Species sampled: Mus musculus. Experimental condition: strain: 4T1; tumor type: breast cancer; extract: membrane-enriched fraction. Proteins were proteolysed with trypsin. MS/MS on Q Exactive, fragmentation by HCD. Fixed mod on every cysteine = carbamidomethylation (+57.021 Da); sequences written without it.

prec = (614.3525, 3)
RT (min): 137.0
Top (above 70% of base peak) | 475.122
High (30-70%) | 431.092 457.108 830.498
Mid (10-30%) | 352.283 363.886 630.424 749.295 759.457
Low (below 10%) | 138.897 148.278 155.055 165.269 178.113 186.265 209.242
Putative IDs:
1. GESVQNALVLAELLSAVK | 0.60
Observed mass: 1840.036 Da
Ions assigned:
- 630.424: y6
- 759.457: y7
- 830.498: y8